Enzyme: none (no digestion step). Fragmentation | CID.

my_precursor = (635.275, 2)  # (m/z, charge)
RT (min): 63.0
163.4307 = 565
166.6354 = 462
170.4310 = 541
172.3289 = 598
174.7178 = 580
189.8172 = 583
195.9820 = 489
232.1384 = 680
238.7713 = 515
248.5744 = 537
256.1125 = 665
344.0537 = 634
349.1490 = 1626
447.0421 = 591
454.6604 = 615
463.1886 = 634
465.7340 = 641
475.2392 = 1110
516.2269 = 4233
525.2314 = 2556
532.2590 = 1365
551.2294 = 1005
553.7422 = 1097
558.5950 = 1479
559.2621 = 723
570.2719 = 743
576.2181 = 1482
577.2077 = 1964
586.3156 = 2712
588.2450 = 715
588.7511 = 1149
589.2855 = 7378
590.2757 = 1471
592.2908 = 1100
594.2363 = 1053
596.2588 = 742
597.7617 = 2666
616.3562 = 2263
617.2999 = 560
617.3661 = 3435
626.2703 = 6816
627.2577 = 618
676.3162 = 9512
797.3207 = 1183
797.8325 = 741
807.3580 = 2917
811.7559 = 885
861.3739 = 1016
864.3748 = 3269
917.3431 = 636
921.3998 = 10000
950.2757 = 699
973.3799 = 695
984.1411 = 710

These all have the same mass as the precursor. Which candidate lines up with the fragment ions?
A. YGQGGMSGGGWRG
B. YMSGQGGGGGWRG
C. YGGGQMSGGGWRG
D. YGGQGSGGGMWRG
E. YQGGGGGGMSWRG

A = YGQGGMSGGGWRG.

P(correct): 0.99
What each peak is:
y2 232.1384
b3 349.1490
b5 463.1886
y4 475.2392
y11-H2O^2+ 516.2269
y11^2+ 525.2314
y5 532.2590
y12^2+ 553.7422
b6-H2O 576.2181
b6-NH3 577.2077
b12-H2O^2+ 588.7511
y6 589.2855
b6 594.2363
b12^2+ 597.7617
precursor-H2O^2+ 626.2703
y7 676.3162
y8 807.3580
y9 864.3748
y10 921.3998